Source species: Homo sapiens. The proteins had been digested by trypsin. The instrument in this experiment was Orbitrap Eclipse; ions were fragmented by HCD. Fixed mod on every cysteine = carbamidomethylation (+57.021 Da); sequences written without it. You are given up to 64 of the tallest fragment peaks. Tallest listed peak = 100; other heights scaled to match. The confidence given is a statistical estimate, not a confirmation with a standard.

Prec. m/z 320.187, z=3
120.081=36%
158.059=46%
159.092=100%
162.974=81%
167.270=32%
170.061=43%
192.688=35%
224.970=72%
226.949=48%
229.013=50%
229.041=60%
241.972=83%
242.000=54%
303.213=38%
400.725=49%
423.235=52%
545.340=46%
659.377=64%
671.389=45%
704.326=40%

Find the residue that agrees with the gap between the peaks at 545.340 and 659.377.
Subtraction gives 114.037, which matches the residue mass of asparagine (N) (114.043).

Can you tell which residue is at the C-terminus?
Arginine, R.

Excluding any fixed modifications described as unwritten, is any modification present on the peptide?
No.

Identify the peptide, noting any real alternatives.
1) IWNLEKR - 0.98

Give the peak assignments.
303.213 -> y2, 545.340 -> y4, 659.377 -> y5, 423.235 -> y6^2, 159.092 -> imm. W

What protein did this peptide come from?
Vacuolar protein sorting-associated protein 11 homolog (VPS11, Q9H270), residues 115 to 121.

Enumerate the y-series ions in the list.
y2, y4, y5 and y6.

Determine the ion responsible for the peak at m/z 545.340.
m/z 545.340 is labelled y4, which refers to the last 4 residues (LEKR), charge 1+.